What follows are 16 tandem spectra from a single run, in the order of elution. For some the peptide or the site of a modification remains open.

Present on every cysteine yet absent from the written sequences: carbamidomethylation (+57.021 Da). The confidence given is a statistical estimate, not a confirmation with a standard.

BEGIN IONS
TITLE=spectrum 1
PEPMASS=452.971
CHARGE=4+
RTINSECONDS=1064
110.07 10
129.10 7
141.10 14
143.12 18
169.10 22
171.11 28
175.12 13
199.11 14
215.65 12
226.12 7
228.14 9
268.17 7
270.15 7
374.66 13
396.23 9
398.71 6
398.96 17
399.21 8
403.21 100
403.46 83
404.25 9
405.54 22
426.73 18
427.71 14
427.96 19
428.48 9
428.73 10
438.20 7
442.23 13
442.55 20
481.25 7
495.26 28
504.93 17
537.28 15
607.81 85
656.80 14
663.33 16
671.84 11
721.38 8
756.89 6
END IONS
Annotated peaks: 175.12 y1 +R, 215.65 y3^2 +VR, 656.80 y10^2, 438.20 y10^3, 427.71 y14^4, 199.11 b2 +TP, 270.15 b3 +A, 426.73 y7-98^2, 495.26 y8-98^2, 607.81 y10-98^2, 671.84 y11-98^2, 721.38 y12-98^2, 756.89 y13-98^2, 171.11 a2, 428.48 prec-98^4, 268.17 internal-PAV, 396.23 internal-PAVQ, 110.07 imm H, 427.96 y14^4 isotope, 428.73 prec-98^4 isotope
First choice: TPAVQPQHSHES[Phospho]VRR (confidence 0.50); else TPAVQPQHS[Phospho]HESVRR (confidence 0.50)
The site of the modification is ambiguous.

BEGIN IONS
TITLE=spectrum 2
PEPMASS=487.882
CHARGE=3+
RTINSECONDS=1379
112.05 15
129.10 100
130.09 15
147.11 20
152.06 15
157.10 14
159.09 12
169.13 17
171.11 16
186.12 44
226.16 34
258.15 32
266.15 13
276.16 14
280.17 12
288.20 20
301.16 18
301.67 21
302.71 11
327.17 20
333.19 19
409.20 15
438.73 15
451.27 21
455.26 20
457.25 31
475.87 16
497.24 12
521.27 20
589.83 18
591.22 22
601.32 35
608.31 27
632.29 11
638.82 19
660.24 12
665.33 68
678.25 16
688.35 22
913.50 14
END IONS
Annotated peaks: 147.11 y1 +K, 333.19 y2 +W, 521.27 y4 +ST, 608.31 y5 +S, 665.33 y6 +G, 258.15 b2 +KE, 129.10 y1-18, 130.09 y1-17, 327.17 b3-98, 591.22 b5-18, 678.25 b6-18, 159.09 imm W
First choice: KES[Phospho]PSSTGSSTWK (confidence 0.95)

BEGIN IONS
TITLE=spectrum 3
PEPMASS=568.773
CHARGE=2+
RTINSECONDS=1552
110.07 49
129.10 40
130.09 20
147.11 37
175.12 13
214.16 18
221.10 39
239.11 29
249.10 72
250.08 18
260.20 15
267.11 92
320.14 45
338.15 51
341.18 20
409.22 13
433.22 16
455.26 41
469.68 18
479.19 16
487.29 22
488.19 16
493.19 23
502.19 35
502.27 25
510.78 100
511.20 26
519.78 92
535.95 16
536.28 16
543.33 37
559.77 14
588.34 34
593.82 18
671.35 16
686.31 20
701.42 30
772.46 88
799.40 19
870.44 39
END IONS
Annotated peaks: 147.11 y1 +K, 260.20 y2 +I, 686.31 y6, 799.40 y7 +L, 870.44 y8 +A, 267.11 b2 +EH, 338.15 b3 +A, 129.10 y1-18, 130.09 y1-17, 487.29 y5-98, 588.34 y6-98, 701.42 y7-98, 772.46 y8-98, 455.26 y9-98^2, 249.10 b2-18, 320.14 b3-18, 433.22 b4-18, 239.11 a2, 519.78 prec-98^2, 559.77 prec-18^2, 110.07 imm H
First choice: EHALTS[Phospho]GTIK (confidence 0.60); else EHALTSGT[Phospho]IK (confidence 0.30)
The site of the modification is ambiguous.

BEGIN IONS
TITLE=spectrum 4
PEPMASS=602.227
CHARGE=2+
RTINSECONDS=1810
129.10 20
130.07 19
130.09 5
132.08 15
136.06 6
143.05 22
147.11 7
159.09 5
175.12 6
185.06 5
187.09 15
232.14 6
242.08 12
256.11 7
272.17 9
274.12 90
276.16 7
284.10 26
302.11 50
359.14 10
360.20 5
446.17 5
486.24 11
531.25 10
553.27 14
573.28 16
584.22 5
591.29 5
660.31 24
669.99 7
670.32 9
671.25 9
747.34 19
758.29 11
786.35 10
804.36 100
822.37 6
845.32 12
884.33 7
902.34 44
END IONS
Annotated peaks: 175.12 y1 +R, 232.14 y2 +G, 360.20 y3 +Q, 584.22 y5 +GS[Phospho], 671.25 y6 +S, 758.29 y7 +S, 845.32 y8 +S, 902.34 y9 +G, 302.11 b2 +DW, 359.14 b3 +G, 446.17 b4 +S, 486.24 y5-98, 573.28 y6-98, 660.31 y7-98, 747.34 y8-98, 804.36 y9-98, 884.33 y9-18, 284.10 b2-18, 274.12 a2, 159.09 imm W
First choice: DWGSSSGS[Phospho]QGR (confidence 0.95)

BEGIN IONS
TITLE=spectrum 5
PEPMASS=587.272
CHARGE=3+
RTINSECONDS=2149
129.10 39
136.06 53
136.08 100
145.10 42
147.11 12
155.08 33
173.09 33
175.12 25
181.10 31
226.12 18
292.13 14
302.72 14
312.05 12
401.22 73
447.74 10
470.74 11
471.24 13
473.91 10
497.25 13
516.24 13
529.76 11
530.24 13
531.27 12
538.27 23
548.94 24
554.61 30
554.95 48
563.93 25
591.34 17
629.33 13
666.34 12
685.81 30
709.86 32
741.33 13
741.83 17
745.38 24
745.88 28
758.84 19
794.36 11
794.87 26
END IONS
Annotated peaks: 175.12 y1 +R, 401.22 y3 +PE, 516.24 y4 +D, 629.33 y5 +L, 758.84 y13^2, 794.36 y14^2 +A, 173.09 b2 +AT, 666.34 y12-98^2, 709.86 y13-98^2, 745.38 y14-98^2, 155.08 b2-18, 226.12 b3-18, 145.10 a2, 554.61 prec-98^3, 554.95 prec-98^3 isotope, 745.88 y14-98^2 isotope
First choice: ATASGKVS[Phospho]PDHLDPER (confidence 0.90)

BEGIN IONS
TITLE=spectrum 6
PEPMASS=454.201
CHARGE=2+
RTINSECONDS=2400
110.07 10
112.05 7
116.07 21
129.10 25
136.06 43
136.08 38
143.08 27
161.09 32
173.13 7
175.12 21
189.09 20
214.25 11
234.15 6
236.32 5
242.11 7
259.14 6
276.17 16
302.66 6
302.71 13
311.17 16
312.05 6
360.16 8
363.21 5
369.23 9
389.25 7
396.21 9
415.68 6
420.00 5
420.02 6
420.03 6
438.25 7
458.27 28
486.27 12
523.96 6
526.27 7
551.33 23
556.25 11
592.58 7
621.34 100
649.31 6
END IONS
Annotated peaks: 175.12 y1 +R, 276.17 y2 +T, 389.25 y3 +L, 556.25 y4 +S[Phospho], 360.16 y5^2 +Y, 189.09 b2 +ST, 259.14 y2-17, 458.27 y4-98, 621.34 y5-98, 311.17 y5-98^2, 161.09 a2, 136.08 imm Y
First choice: STYS[Phospho]LTR (confidence 0.99)

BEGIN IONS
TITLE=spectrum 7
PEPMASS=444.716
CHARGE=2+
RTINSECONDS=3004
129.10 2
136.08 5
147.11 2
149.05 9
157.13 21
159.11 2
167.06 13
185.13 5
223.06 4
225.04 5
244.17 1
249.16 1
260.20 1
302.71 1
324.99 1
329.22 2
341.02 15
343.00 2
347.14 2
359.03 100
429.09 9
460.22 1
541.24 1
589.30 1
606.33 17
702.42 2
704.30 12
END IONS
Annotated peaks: 147.11 y1 +K, 260.20 y2 +I, 541.24 y4 +NS[Phospho], 704.30 y5 +Y, 185.13 b2 +AL, 129.10 y1-18, 329.22 y3-98, 606.33 y5-98, 157.13 a2, 136.08 imm Y
First choice: ALYNS[Phospho]IK (confidence 0.99)

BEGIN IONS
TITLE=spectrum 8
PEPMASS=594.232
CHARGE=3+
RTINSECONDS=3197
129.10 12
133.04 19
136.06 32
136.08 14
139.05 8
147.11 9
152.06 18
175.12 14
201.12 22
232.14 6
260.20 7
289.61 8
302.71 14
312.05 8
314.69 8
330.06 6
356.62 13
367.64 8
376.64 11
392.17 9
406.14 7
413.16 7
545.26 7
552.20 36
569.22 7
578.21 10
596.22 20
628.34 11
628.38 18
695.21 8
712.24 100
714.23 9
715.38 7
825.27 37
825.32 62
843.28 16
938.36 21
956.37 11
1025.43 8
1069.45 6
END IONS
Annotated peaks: 175.12 y1 +R, 232.14 y2 +G, 392.17 y3 +C, 552.20 y4 +C, 712.24 y5 +C, 356.62 y5^2, 825.32 y6 +L, 413.16 y6^2, 1025.43 y8 +SL, 596.22 b6, 843.28 b8 +CS, 956.37 b9 +L, 1069.45 b10 +L, 695.21 y5-17, 578.21 b6-18, 289.61 b6-18^2, 825.27 b8-18, 938.36 b9-18, 201.12 internal-SL, 406.14 internal-SACS, 133.04 imm C(cam)
First choice: RGS[Phospho]GSACSLLCCCGR (confidence 0.75); else RGSGS[Phospho]ACSLLCCCGR (confidence 0.25)
The site of the modification is ambiguous.

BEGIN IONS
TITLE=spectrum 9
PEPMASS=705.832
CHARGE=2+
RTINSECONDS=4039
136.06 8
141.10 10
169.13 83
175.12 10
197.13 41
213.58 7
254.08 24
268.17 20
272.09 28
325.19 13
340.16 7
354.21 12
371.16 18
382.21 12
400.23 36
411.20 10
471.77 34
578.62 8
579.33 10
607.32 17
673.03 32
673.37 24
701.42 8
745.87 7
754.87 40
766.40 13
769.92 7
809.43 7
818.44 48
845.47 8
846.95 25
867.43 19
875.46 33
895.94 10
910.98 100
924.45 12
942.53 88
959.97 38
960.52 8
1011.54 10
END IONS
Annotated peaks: 701.42 y7, 845.47 y9 +GS, 942.53 y10 +P, 471.77 y10^2, 272.09 b3-98, 371.16 b4-98
First choice: DS[Phospho]SVPGSPSSIVAK (confidence 0.60); else DSS[Phospho]VPGSPSSIVAK (confidence 0.30)
The site of the modification is ambiguous.

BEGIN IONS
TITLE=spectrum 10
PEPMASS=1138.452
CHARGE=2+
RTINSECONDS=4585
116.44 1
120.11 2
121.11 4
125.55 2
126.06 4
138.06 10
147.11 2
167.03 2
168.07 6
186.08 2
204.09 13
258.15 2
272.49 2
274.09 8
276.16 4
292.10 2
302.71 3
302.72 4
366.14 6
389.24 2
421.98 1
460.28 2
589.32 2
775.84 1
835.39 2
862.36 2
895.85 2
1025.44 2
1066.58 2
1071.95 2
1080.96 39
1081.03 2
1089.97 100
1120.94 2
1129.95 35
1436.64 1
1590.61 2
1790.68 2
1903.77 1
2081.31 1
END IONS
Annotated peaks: 147.11 y1 +K, 276.16 y2 +E, 389.24 y3 +I, 460.28 y4 +A, 589.32 y5 +E, 835.39 y7 +MD, 775.84 y13^2, 258.15 y2-18, 1129.95 prec-17^2
First choice: ES[Phospho]VASGDDRAEEDMDEAIEK (confidence 0.55); else ESVAS[Phospho]GDDRAEEDMDEAIEK (confidence 0.35)
The site of the modification is ambiguous.

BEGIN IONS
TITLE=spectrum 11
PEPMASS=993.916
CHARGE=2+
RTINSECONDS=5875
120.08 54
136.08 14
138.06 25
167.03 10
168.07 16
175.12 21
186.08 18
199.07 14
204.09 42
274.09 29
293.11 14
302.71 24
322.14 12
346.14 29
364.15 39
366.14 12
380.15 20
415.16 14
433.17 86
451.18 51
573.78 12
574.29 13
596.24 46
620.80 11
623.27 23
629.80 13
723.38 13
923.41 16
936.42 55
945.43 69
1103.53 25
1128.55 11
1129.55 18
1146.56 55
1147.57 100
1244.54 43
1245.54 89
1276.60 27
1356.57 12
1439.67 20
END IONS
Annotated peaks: 175.12 y1 +R, 1244.54 y9, 364.15 b3 +[Acetyl]-SSF, 451.18 b4 +S, 723.38 y6-98, 1146.56 y9-98, 573.78 y9-98^2, 1356.57 y10-17, 199.07 b2-18, 346.14 b3-18, 433.17 b4-18, 596.24 b5-18, 293.11 internal-YE, 322.14 internal-SFS, 380.15 internal-SYE, 120.08 imm F, 136.08 imm Y, 574.29 y9-98^2 isotope
First choice: [Acetyl]-SSFSYEPYYS[Phospho]TSYKR (confidence 0.40); else [Acetyl]-SSFSYEPYYSTS[Phospho]YKR (confidence 0.35); else [Acetyl]-SSFSYEPYYST[Phospho]SYKR (confidence 0.15)
The site of the modification is ambiguous.

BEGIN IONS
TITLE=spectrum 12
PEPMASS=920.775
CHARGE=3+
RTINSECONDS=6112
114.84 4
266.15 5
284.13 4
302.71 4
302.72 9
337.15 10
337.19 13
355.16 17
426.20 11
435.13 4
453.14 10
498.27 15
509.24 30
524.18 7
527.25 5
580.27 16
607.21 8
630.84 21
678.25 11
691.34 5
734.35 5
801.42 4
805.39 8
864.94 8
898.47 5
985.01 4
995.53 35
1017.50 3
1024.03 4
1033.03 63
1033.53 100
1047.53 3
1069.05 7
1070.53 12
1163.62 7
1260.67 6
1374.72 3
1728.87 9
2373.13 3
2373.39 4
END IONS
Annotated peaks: 801.42 y7, 898.47 y8 +P, 995.53 y9 +P, 498.27 y9^2, 1163.62 y11 +PA, 1260.67 y12 +P, 630.84 y12^2, 1374.72 y14 +GG, 1728.87 y18, 864.94 y18^2, 1033.03 y22^2, 453.14 b4, 524.18 b5 +A, 1024.03 y22-18^2, 284.13 b3-98, 355.16 b4-98, 435.13 b4-18, 426.20 b5-98, 527.25 b6-98, 607.21 b6-18, 678.25 b7-18, 266.15 internal-APP, 337.19 internal-APPA, 1033.53 y22^2 isotope
First choice: [Acetyl]-S[Phospho]ATAATAPPAAPAGEGGPPAPPPNLTSNR (confidence 0.60); else [Acetyl]-SAT[Phospho]AATAPPAAPAGEGGPPAPPPNLTSNR (confidence 0.25)
The site of the modification is ambiguous.

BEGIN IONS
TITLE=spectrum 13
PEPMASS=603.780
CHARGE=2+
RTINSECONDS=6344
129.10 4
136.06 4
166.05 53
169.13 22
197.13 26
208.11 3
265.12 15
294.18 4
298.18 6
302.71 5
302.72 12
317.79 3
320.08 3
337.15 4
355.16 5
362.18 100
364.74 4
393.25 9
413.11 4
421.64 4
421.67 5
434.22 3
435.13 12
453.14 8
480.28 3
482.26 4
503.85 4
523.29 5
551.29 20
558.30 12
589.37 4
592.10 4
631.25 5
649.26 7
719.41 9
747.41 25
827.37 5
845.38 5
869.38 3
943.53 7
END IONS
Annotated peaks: 166.05 y1 +M[Oxidation], 265.12 y2 +V, 362.18 y3 +P, 558.30 y5 +PV, 453.14 b4, 649.26 b6 +PV, 845.38 b8 +PV, 298.18 y3-64, 355.16 b4-98, 435.13 b4-18, 551.29 b6-98, 631.25 b6-18, 747.41 b8-98, 827.37 b8-18, 943.53 b10-98, 169.13 internal-PV-28, 197.13 internal-PV, 294.18 internal-PVP, 393.25 internal-PVPV, 589.37 internal-PVPVPV
First choice: SPTS[Phospho]PVPVPVM[Oxidation] (confidence 0.55); else S[Phospho]PTSPVPVPVM[Oxidation] (confidence 0.35); else SPT[Phospho]SPVPVPVM[Oxidation] (confidence 0.05)
The site of the modification is ambiguous.

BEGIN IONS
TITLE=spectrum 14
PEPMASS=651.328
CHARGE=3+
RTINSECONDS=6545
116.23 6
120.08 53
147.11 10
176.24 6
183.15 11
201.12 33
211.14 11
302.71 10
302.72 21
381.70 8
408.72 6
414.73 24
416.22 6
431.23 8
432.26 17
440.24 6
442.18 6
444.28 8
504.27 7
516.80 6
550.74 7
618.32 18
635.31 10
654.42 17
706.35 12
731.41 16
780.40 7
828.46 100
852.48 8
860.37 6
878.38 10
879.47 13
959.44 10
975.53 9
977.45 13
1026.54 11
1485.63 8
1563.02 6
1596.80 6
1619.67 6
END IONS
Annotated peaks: 432.26 y4, 618.32 y6 +AD, 731.41 y7 +L, 828.46 y8 +P, 414.73 y8^2, 975.53 y9 +F, 878.38 b7, 977.45 b8 +V, 780.40 b7-98, 860.37 b7-18, 879.47 b8-98, 959.44 b8-18, 440.24 b8-98^2, 1026.54 b9-98, 183.15 internal-PL-28, 201.12 internal-TV, 211.14 internal-PL, 120.08 imm F
First choice: ERPTS[Phospho]LNVFPLADGTVR (confidence 0.60); else ERPT[Phospho]SLNVFPLADGTVR (confidence 0.30)
The site of the modification is ambiguous.

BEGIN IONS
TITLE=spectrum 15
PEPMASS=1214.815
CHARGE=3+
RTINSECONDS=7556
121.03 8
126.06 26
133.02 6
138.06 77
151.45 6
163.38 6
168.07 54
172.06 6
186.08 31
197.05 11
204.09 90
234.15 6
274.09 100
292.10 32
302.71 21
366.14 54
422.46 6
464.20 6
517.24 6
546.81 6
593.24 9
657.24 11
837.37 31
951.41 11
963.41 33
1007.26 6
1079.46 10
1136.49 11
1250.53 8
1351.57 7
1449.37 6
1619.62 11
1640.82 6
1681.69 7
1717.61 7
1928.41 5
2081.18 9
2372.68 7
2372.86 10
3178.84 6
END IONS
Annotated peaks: 234.15 y2 +SK, 464.20 y4 +DD, 593.24 y5 +E, 837.37 y7 +PF, 951.41 y8 +N, 1079.46 y10 +GA, 1136.49 y11 +G, 1250.53 y12 +N, 1351.57 y13 +T, 1681.69 y17, 963.41 y19^2 +PF, 517.24 b5, 1717.61 b15, 1619.62 b15-98
First choice: GQPYATEWS[Phospho]DDESGNPFGGSETNGGANPFEDDSK (confidence 0.40); else GQPYATEWSDDES[Phospho]GNPFGGSETNGGANPFEDDSK (confidence 0.25); else GQPYAT[Phospho]EWSDDESGNPFGGSETNGGANPFEDDSK (confidence 0.25)
The site of the modification is ambiguous.

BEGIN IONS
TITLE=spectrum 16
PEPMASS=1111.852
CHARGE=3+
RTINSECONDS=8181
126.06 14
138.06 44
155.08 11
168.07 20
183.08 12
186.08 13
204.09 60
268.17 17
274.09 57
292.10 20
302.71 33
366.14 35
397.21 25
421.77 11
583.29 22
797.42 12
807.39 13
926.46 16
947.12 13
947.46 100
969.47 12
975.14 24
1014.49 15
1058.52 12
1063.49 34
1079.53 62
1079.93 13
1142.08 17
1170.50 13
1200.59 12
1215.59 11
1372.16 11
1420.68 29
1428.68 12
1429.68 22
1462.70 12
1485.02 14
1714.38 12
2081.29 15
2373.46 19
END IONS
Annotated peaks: 583.29 y4, 797.42 y6 +TI, 926.46 y7 +E, 1428.68 y12, 183.08 b2-18, 397.21 b4-98, 807.39 b8-98
First choice: [Acetyl]-SALT[Phospho]PPTDM[Oxidation]PTPTTDKITQAAMETIYLCK (confidence 0.30); else [Acetyl]-S[Phospho]ALTPPTDM[Oxidation]PTPTTDKITQAAMETIYLCK (confidence 0.10); else [Acetyl]-S[Phospho]ALTPPTDMPTPTTDKITQAAM[Oxidation]ETIYLCK (confidence 0.05)
The site of the modification is ambiguous.

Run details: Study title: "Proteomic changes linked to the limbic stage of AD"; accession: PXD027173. The biological source of the sample is Homo sapiens. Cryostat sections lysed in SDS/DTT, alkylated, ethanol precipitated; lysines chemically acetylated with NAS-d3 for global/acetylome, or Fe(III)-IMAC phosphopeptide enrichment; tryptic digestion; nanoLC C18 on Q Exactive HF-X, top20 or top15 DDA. Sample conditions: material: brain tissue, perirhinal cortex; clinical group: Alzheimer's disease (Braak stage III-IV); extract: Fe(III)-IMAC phosphopeptide enrichment. The proteins were cleaved with trypsin. These are HCD spectra.